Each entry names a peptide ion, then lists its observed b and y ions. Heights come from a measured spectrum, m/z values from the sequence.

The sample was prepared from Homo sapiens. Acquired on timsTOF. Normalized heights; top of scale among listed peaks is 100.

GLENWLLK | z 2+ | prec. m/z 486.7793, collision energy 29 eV
802.446 100% y6
673.403 58% y5
260.197 40% y2
414.198 39% b4
713.362 39% b6
826.446 35% b7
559.360 33% y4
373.281 30% y3
600.278 25% b5

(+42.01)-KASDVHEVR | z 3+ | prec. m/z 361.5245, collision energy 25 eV
403.230 100% y3
270.648 64% y4(2+)
340.672 57% b6(2+)
421.212 36% y7(2+)
274.187 33% y2
320.182 33% y5(2+)
444.209 29% b4
540.289 26% y4
377.696 24% y6(2+)
639.357 23% y5
329.182 21% b3
754.384 19% y6
680.336 9% b6

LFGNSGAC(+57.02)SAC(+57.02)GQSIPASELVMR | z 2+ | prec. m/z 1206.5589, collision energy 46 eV
902.476 100% y8
965.415 79% b10
1287.673 78% y12
1125.445 60% b11
1015.560 50% y9
734.387 42% y6
1510.641 39% b15
1310.525 28% b13

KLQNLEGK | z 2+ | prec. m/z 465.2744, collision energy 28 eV
726.414 100% b6
560.304 99% y5
446.261 87% y4
783.436 87% b7
333.177 81% y3
484.288 78% b4
597.372 78% b5
801.446 75% y7
688.362 34% y6

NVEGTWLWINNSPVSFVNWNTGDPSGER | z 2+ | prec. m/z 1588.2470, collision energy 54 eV
1099.557 100% b9
1232.529 98% y11
545.268 95% y5
800.394 78% b7
1478.666 46% y13

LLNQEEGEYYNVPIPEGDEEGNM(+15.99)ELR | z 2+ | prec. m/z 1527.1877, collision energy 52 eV
1601.711 100% y14
1391.574 93% y12
784.384 89% b7
1662.801 72% b14
1353.596 63% b11
864.388 61% y7
1165.479 52% y10
735.345 49% y6
1452.664 44% b12
678.324 37% y5